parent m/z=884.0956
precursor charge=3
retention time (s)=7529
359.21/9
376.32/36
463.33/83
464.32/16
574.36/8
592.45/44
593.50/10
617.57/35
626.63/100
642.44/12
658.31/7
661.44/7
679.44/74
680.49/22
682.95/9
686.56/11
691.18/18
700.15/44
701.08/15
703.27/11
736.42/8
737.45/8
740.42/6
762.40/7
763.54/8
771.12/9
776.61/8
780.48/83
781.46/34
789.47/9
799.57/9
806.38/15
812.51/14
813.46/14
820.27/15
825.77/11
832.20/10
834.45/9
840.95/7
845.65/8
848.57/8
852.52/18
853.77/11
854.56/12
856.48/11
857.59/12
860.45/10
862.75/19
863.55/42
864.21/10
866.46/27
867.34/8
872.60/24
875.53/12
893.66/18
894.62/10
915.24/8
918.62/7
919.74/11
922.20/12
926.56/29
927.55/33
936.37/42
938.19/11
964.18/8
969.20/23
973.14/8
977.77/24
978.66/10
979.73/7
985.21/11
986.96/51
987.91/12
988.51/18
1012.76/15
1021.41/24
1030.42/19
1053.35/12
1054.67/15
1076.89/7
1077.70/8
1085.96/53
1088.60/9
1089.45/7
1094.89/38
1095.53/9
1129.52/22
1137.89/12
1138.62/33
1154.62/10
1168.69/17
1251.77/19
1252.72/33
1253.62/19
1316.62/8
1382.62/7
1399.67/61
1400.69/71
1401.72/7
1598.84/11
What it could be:
1. TDVC[Carbamidomethyl]TVHLPNDFPTC[Carbamidomethyl]LTSESK[TMT6plex] (confidence 99%)
Modified residues: carbamidomethylation on C4, carbamidomethylation on C15 and a TMT 6/10/11-plex tag on K21
Formula: C110[13C]4H181N28[15N]O39S2
Calculated mass: 2649.2617 Da
Precursor mass error: +1.2 ppm
Intensity explained: 45%
Cleavages seen: 12 of 20
Source protein: Protein SCAF11 (SCAF11, Q99590)
Protein positions: 539-559
Protein's organism: Homo sapiens
Precursor neutral mass: 2649.265 Da
Order not fixed by the main ion series: T1-H7, P9-D11
Labelled peaks: 376.32 -> y1, 463.33 -> y2, 592.45 -> y3, 679.44 -> y4, 780.48 -> y5, 893.66 -> y6, 1154.62 -> y8, 1251.77 -> y9, 700.15 -> y10++, 919.74 -> y14++, 926.56 -> b8, 1252.72 -> b11, 1399.67 -> b12, 799.57 -> b14++, 936.37 -> b16++, 1094.89 -> b19++, 574.36 -> y3-H2O, 661.44 -> y4-H2O, 762.40 -> y5-H2O, 763.54 -> y5-NH3, 875.53 -> y6-H2O, 658.31 -> b6-H2O, 1382.62 -> b12-NH3, 626.63 -> b11++ or y9++, 464.32 -> y2 13C, 593.50 -> y3 13C, 680.49 -> y4 13C, 781.46 -> y5 13C, 894.62 -> y6 13C, 1253.62 -> b11 13C

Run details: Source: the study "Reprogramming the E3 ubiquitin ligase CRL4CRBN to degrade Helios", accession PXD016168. This sample is of Homo sapiens origin. Protein digestion was performed with trypsin. The measurements used Orbitrap Fusion Lumos as the mass spectrometer and CID for fragmentation. Low-resolution MS/MS; allow 0.5 m/z on fragment masses.